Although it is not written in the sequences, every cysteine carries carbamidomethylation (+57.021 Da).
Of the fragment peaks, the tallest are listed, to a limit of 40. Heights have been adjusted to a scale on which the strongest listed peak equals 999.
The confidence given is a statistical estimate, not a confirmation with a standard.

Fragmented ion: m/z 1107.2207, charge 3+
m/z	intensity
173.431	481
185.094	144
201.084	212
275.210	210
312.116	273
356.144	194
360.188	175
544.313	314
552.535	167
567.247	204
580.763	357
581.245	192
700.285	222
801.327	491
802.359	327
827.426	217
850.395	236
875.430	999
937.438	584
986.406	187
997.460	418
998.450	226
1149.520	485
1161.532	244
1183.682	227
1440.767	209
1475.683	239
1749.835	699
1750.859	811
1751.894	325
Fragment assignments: b2 = 185.094 | y2 = 275.210 | int(PVYLA) = 544.313 | int(PPDAEG) = 567.247 | b7 = 700.285 | b8 = 801.327 | y16++ = 875.430 | b10 = 997.460 | y16 = 1749.835
Proposed sequence: SPEEGAETPVYLALLPPDAEGPHGQFVQDKK
Reliability: about even, 60%
Runners-up: none

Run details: Derived from Mus musculus. Proteolysis was carried out with trypsin. These are HCD spectra acquired on Orbitrap Fusion.